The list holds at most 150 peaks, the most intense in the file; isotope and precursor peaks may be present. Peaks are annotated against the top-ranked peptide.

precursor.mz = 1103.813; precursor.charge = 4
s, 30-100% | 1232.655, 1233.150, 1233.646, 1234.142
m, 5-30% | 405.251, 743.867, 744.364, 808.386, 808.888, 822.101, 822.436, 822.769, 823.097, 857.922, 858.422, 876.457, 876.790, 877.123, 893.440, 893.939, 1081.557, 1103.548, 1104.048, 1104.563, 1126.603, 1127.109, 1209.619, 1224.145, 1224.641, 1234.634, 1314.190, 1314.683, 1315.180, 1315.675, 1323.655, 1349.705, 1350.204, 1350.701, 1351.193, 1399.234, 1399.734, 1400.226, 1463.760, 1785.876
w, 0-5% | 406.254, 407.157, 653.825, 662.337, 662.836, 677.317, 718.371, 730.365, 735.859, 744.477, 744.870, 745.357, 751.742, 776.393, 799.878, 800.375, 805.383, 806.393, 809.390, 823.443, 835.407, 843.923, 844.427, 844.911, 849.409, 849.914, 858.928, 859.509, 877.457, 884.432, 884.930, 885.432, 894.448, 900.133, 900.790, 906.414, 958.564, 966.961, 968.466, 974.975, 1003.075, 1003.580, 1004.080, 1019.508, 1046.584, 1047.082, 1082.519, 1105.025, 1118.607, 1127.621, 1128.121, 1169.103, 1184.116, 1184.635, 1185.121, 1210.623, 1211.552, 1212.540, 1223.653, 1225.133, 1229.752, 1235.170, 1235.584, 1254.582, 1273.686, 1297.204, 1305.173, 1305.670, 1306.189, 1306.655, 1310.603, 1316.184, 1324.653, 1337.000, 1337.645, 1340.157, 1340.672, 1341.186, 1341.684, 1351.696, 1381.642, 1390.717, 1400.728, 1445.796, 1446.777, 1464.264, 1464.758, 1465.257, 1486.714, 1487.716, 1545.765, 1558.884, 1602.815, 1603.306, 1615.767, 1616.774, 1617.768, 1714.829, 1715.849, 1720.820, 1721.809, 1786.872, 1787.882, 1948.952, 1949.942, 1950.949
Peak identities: 405.251 = b3, 406.254 = b3+i, 407.157 = internal NYE, 653.825 = b11-NH3^2, 662.337 = b11^2, 662.836 = b11^2+i, 677.317 = internal PSESYL, 718.371 = b6, 743.867 = b12^2, 744.364 = b12^2+i, 744.477 = y6, 744.870 = b12^2+2i, 799.878 = b13-NH3^2, 800.375 = b13-NH3^2+i, 808.386 = b13^2, 808.888 = b13^2+i, 809.390 = b13^2+2i, 822.101 = y22^3, 822.436 = y22^3+i, 822.769 = y22^3+2i, 823.097 = y22^3+3i, 849.409 = b14-NH3^2, 849.914 = b14-NH3^2+i, 857.922 = b14^2, 858.422 = b14^2+i, 858.928 = b14^2+2i, 859.509 = y7, 876.457 = y23^3, 876.790 = y23^3+i, 877.123 = y23^3+2i, 877.457 = y23^3+3i, 884.432 = b15-H2O^2, 884.930 = b15-NH3^2, 885.432 = b15-NH3^2+i, 893.440 = b15^2, 893.939 = b15^2+i, 894.448 = b15^2+2i, 900.133 = y24^3, 958.564 = y8, 968.466 = b8, 974.975 = b16^2, 1003.075 = y18^2, 1003.580 = y18^2+i, 1004.080 = y18^2+2i, 1046.584 = y19^2, 1047.082 = y19^2+i, 1081.557 = b9, 1126.603 = y20^2, 1127.109 = y20^2+i, 1184.116 = y21^2, 1209.619 = b10, 1210.623 = b10+i, 1223.653 = y22-H2O^2, 1224.145 = y22-H2O^2+i, 1224.641 = y22-H2O^2+2i, 1225.133 = y22-H2O^2+3i, 1232.655 = y22^2, 1233.150 = y22^2+i, 1233.646 = y22^2+2i, 1234.142 = y22^2+3i, 1305.173 = y23-H2O^2, 1305.670 = y23-H2O^2+i, 1306.655 = b11-NH3, 1314.190 = y23^2, 1314.683 = y23^2+i, 1315.180 = y23^2+2i, 1315.675 = y23^2+3i, 1323.655 = b11, 1324.653 = b11+i, 1349.705 = y24^2, 1350.204 = y24^2+i, 1350.701 = y24^2+2i, 1351.193 = y24^2+3i, 1390.717 = y25-NH3^2, 1399.234 = y25^2, 1399.734 = y25^2+i, 1400.226 = y25^2+2i, 1400.728 = y25^2+3i, 1445.796 = y13, 1463.760 = y26^2, 1464.264 = y26^2+i, 1464.758 = y26^2+2i, 1465.257 = y26^2+3i, 1486.714 = b12, 1487.716 = b12+i, 1558.884 = y14, 1615.767 = b13, 1616.774 = b13+i, 1617.768 = b13+2i, 1714.829 = b14, 1785.876 = b15, 1786.872 = b15+i, 1787.882 = b15+2i, 1948.952 = b16, 1949.942 = b16+i, 1950.949 = b16+2i
Proposed sequence: KLYPSESYLQNYEVAYPDC[+57.0215]SPVHLISEASLVDLNTRLK 0.99
Modifications: carbamidomethylation on C19
Calculated mass: 4411.2046 Da
Matched intensity: 86%
Cleavages seen: 20 of 37
Source protein: Mitochondrial amidoxime reducing component 2 (Mtarc2, Q922Q1)
Protein's organism: Mus musculus
Observed mass: 4411.223 Da

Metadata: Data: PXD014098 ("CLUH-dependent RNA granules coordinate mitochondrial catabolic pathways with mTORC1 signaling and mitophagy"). Sample species: Mus musculus. Digestion enzyme: trypsin. Which instrument and fragmentation? Q Exactive and HCD.